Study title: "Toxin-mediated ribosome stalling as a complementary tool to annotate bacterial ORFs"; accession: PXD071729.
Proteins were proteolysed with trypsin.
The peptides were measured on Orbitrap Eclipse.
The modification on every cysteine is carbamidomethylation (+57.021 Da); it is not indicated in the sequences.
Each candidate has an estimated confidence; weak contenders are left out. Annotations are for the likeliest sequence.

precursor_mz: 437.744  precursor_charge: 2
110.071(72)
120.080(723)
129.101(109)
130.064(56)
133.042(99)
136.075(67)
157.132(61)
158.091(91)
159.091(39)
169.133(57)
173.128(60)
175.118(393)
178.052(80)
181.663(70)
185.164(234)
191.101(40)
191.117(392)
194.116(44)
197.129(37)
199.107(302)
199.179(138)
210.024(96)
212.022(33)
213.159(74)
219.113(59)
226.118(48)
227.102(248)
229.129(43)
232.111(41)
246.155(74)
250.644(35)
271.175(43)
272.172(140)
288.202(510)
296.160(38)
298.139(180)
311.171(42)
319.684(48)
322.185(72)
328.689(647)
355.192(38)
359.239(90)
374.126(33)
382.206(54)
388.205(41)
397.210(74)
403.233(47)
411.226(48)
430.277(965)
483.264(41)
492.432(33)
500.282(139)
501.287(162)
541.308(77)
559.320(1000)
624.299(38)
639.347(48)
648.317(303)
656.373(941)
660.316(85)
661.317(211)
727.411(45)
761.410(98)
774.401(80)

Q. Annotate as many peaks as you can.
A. 175.118 (y1), 246.155 (y2), 359.239 (y3), 430.277 (y4), 559.320 (y5), 656.373 (y6), 328.689 (y6(2+)), 727.411 (y7), 219.113 (b2), 158.091 (y1-NH3), 229.129 (y2-NH3), 541.308 (y5-H2O), 639.347 (y6-NH3), 319.684 (y6-H2O(2+)), 191.117 (a2), 199.107 (int. PE-CO), 227.102 (int. PE), 298.139 (int. APE), 411.226 (int. PEAI), 120.080 (imm F)

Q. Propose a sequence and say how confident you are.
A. FAPEAIAR - secure